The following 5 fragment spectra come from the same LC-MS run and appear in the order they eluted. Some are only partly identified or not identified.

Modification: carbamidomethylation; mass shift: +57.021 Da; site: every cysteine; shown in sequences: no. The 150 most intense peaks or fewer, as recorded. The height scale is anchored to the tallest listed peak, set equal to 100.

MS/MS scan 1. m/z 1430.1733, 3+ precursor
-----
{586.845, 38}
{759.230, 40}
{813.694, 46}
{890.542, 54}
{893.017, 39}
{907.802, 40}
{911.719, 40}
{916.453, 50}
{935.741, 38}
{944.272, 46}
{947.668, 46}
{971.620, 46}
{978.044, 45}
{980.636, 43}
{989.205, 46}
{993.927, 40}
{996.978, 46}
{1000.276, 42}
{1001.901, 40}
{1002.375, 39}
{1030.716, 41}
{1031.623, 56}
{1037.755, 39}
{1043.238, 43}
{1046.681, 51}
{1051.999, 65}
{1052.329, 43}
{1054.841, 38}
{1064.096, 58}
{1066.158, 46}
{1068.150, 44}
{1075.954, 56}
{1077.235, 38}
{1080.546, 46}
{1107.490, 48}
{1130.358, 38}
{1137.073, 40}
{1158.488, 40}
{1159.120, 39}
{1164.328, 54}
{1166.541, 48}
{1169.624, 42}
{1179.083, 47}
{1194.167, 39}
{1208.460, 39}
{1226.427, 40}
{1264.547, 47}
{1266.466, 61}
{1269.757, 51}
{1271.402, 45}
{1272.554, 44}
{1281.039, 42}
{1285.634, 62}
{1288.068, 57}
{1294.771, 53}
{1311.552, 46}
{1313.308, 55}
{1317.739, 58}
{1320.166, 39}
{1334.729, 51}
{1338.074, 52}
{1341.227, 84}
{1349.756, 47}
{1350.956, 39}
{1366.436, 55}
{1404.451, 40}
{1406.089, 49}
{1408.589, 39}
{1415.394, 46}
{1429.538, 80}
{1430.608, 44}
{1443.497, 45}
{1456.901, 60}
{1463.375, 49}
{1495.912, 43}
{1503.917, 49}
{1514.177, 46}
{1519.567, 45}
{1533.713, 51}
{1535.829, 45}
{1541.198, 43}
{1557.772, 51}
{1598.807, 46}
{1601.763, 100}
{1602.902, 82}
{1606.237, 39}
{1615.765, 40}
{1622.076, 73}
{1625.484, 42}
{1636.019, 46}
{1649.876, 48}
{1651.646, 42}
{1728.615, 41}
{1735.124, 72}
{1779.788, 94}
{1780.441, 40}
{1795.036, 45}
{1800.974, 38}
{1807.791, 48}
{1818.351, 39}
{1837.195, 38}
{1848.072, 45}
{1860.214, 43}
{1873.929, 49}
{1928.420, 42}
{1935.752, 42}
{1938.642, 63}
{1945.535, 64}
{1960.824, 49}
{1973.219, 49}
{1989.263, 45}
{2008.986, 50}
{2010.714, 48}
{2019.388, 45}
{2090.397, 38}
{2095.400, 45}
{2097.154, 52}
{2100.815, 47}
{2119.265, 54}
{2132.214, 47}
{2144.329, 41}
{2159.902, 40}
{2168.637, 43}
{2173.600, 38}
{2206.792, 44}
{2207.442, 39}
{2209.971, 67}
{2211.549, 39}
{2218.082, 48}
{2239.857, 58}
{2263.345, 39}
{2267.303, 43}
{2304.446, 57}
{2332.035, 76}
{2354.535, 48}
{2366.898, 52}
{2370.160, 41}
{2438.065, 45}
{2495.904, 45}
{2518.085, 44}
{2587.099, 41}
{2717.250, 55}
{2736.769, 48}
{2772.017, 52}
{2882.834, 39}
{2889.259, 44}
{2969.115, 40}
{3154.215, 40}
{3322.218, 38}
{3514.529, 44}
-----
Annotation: none made
Top candidate: none found

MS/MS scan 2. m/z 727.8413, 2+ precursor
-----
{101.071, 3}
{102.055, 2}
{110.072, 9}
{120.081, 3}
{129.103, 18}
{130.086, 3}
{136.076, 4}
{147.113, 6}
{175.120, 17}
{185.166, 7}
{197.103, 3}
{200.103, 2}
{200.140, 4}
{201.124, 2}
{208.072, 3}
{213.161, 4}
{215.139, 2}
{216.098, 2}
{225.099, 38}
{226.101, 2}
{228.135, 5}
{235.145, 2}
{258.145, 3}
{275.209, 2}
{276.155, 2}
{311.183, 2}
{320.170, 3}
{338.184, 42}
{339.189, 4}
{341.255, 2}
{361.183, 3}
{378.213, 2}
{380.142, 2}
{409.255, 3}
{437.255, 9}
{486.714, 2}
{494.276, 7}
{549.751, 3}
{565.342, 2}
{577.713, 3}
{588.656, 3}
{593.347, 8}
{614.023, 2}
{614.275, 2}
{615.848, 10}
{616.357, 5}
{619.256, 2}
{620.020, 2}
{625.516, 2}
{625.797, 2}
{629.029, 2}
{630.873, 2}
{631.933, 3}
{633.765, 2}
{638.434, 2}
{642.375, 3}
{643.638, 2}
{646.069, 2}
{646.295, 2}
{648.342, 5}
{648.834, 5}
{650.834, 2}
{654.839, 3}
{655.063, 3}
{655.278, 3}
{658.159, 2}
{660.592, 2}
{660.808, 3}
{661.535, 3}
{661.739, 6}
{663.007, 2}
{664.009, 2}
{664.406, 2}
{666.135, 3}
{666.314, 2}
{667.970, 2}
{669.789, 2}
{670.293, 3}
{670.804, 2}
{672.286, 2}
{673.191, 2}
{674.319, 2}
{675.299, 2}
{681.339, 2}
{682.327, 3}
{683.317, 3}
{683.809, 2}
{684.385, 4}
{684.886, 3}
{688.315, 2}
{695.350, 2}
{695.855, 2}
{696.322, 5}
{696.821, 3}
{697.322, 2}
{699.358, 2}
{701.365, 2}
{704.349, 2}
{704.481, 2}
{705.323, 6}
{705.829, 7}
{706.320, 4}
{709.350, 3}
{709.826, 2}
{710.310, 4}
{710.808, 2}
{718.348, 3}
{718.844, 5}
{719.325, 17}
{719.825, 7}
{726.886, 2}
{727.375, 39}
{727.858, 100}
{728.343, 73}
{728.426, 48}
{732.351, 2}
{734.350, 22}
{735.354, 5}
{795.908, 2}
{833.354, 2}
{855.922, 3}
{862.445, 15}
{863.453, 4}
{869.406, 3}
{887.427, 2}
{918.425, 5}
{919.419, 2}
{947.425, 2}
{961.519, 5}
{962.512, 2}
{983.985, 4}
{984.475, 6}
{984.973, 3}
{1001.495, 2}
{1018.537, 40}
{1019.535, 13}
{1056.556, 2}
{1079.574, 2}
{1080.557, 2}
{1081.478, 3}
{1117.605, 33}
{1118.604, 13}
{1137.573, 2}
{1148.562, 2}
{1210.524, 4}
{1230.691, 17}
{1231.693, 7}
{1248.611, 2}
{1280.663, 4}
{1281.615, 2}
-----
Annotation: none made
Top candidate: no confident match
Several fragments fit a peptide of similar m/z: SHLVGVKPFEADR/2 at m/z 727.90, with 175.12 is y1 | 225.10 is b2 | 338.18 is b3 | 361.18 is y3 | 734.35 is y6 | 862.45 is y7 | 1018.54 is y9 | 1117.61 is y10 | 1230.69 is y11 | 1280.66 is b12

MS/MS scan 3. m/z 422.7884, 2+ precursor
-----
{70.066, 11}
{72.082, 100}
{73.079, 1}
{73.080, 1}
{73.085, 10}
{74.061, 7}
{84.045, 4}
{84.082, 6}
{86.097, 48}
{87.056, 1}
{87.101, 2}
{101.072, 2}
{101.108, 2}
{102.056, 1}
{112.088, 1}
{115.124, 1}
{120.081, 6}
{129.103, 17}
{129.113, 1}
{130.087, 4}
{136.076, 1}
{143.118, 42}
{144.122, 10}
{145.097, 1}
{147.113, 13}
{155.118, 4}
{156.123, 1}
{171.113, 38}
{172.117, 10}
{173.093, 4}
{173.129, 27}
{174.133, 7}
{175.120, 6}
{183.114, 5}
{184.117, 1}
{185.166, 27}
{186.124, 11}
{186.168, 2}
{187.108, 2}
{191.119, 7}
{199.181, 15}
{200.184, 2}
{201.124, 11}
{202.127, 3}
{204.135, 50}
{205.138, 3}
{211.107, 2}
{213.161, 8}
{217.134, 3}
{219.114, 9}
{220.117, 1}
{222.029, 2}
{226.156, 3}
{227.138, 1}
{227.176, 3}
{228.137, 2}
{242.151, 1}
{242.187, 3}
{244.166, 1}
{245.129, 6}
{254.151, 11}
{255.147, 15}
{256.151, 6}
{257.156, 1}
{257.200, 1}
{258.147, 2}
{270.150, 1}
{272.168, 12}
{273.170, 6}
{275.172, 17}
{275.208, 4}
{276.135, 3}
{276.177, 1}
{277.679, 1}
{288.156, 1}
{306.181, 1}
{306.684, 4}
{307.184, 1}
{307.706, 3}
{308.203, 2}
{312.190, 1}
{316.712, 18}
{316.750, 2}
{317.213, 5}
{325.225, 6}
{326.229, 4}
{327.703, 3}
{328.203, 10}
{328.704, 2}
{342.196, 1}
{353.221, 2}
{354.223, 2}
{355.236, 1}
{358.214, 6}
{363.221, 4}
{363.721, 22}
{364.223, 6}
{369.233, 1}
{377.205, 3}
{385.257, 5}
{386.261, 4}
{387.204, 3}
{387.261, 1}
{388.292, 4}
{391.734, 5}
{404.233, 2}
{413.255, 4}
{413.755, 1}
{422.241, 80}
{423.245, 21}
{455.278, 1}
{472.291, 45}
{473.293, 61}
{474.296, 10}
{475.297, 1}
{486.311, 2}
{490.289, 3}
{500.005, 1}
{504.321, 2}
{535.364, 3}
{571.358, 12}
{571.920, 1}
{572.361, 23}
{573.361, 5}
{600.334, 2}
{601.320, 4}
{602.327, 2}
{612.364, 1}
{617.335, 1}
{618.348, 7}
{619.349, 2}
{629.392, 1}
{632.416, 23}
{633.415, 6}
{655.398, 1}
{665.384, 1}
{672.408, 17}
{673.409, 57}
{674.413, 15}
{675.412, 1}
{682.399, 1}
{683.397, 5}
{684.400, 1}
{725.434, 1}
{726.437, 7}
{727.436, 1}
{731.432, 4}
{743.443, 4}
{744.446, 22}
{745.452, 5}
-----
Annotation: 70.07 is Imm-P | 72.08 is Imm-V | 73.09 is Imm-V 13C | 84.08 is Imm-K-NH3 | 86.10 is Imm-L/I | 87.10 is Imm-L/I 13C | 101.11 is Imm-K | 120.08 is Imm-F | 129.10 is y1-H2O | 130.09 is y1-NH3 | 147.11 is y1 | 185.17 is a2 | 186.17 is a2 13C | 213.16 is b2 | 257.20 is y2-H2O | 275.21 is y2 | 316.71 is y5++ | 317.21 is y5++ 13C | 358.21 is internal PFL | 388.29 is y3 | 486.31 is internal PFLK | 535.36 is y4 | 632.42 is y5 | 633.42 is y5 13C
Top candidate: LVPFLKK, probability 0.65
Probably mixed in: VATVSLPR/2 at m/z 421.76, with 171.11 is b2 | 175.12 is y1 | 385.26 is y3 | 472.29 is y4 | 571.36 is y5 | 672.41 is y6 | 743.44 is y7

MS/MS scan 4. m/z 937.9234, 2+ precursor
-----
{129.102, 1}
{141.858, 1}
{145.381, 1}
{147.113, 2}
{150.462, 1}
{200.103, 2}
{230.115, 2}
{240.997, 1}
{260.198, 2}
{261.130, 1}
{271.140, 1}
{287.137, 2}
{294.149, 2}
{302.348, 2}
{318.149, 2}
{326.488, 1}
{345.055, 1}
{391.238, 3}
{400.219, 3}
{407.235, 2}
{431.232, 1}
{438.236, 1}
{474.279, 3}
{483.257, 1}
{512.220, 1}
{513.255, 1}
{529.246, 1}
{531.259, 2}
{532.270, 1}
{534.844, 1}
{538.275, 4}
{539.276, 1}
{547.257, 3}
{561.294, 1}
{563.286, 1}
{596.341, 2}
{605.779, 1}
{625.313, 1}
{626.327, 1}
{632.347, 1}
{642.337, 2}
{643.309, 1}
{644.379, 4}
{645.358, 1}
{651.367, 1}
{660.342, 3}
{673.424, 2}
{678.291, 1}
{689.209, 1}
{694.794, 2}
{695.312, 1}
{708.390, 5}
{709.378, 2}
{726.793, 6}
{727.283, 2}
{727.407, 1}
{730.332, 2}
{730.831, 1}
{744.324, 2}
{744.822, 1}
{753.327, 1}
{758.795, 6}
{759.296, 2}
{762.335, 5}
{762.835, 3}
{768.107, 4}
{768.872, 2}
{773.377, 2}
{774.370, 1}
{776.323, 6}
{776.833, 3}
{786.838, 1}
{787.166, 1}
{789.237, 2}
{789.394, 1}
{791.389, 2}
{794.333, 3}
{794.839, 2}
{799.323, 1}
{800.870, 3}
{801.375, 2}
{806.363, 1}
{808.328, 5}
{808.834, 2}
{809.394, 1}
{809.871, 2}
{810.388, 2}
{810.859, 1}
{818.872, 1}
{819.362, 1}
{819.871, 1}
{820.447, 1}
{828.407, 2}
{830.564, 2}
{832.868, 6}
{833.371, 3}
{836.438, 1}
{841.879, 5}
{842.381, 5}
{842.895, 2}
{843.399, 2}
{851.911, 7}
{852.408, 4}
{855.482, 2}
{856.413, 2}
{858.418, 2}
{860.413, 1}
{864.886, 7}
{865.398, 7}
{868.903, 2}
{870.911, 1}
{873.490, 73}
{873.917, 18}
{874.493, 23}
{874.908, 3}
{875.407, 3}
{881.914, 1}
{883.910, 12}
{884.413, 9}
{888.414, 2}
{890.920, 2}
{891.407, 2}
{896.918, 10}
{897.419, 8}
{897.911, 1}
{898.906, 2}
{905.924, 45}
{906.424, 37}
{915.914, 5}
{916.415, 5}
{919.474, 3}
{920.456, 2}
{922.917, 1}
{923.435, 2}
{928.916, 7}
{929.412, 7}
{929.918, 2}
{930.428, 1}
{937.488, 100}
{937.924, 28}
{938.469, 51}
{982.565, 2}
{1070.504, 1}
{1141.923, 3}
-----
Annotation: none made
Top candidate: none found

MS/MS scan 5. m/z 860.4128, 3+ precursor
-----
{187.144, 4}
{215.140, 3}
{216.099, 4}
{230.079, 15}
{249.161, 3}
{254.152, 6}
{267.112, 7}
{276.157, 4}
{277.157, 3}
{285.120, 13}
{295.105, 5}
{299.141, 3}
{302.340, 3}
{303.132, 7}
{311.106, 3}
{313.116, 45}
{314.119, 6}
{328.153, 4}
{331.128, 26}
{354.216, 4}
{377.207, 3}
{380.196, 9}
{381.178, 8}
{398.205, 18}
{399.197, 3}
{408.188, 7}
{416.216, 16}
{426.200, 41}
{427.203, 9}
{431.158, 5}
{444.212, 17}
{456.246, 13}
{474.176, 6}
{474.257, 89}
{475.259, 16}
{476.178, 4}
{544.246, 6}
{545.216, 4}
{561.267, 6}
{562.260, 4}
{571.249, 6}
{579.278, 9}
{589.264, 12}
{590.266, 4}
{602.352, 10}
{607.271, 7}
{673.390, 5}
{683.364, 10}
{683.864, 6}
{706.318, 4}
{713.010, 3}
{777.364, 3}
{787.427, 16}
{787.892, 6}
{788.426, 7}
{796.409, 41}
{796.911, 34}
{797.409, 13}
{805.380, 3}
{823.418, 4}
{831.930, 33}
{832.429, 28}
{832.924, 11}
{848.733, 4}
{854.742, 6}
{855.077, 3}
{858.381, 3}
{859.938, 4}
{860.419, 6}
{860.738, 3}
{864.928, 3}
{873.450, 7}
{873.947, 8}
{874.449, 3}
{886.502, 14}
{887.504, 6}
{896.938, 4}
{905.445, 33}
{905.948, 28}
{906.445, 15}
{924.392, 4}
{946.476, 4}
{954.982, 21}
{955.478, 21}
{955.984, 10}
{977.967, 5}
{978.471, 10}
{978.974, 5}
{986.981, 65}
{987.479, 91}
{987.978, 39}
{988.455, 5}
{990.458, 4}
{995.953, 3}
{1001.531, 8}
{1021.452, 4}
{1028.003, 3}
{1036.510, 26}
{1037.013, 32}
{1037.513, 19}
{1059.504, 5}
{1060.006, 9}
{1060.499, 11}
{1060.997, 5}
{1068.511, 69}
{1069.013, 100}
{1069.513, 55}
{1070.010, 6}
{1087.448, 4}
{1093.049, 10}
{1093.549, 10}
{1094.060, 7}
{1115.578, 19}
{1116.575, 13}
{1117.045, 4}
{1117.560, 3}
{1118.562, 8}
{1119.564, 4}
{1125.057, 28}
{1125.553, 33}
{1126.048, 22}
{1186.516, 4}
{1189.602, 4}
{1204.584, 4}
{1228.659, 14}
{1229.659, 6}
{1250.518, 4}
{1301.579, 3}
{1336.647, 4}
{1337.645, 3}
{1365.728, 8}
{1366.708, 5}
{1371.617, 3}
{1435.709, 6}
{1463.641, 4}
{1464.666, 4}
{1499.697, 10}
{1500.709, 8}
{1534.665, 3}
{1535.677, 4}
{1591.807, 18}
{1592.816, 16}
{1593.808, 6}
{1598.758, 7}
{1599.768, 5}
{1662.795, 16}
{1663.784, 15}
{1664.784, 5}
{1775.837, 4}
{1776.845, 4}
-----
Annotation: none made
Top candidate: unidentified
Several fragments fit a peptide of similar m/z: NGGTLYYM(+15.99)APEHLNDVNAKPTEK/3 at m/z 860.08, with 276.16 is y2 | 474.26 is y4 | 602.35 is y5 | 673.39 is y6 | 787.43 is y7 | 886.50 is y8 | 1001.53 is y9 | 1228.66 is y11 | 1591.81 is y14

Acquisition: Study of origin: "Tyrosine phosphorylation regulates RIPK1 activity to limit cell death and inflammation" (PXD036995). The biological source of the sample is Homo sapiens. The study asks how tyrosine phosphorylation of RIPK1 regulates TNF-induced cell death and inflammation. For the proteomics part, Flag-tagged human RIPK1 was overexpressed in HEK293T cells and immunoprecipitated to identify associated proteins, including candidate kinases, by LC-MS/MS of excised gel bands. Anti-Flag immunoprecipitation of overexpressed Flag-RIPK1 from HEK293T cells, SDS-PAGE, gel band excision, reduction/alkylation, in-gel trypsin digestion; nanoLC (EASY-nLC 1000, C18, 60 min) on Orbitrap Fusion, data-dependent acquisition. Sample details: strain: HEK293T; material: cells; genotype: overexpression of Flag-tagged human RIPK1; treatment: anti-Flag pull-down of Flag-RIPK1; extract: anti-Flag immunoprecipitate, in-gel tryptic digest. The sample was digested using trypsin. Acquisition: HCD on Orbitrap Fusion.